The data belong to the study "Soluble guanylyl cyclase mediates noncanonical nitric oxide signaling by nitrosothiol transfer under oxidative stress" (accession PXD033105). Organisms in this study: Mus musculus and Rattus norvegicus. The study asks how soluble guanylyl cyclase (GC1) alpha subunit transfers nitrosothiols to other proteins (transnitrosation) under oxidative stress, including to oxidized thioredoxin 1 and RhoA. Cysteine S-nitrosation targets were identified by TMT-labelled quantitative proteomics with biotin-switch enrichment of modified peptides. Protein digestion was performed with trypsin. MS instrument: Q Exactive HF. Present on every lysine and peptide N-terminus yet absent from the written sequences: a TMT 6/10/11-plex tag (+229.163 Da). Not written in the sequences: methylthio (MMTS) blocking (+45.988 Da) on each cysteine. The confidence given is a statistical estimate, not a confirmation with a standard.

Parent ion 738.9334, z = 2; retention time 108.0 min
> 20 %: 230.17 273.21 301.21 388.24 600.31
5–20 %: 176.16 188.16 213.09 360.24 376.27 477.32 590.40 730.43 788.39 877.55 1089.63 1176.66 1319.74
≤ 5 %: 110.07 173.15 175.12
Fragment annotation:
- 230.17: whole tag
- 388.24: b(2)
- 301.21: b(1)
- 600.31: b(4)
- 273.21: a(1)
- 877.55: y(6)
- 1089.63: y(8)
- 360.24: a(2)
- 213.09: internal PD
- 590.40: y(3)
- 376.27: y(1)
- 1176.66: y(9)
- 477.32: y(2)
- 788.39: b(6)
Best hit: ASPDSTVLTK (99%)
Calculated monoisotopic mass: 1475.8601 Da | Backbone bonds with an ion: 7 of 9 | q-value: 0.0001 | Source protein: Next to BRCA1 gene 1 protein (Nbr1, Q501R9) | Position in protein: 620-629 | Order not fixed by the main ion series: P3-D4, S5-T6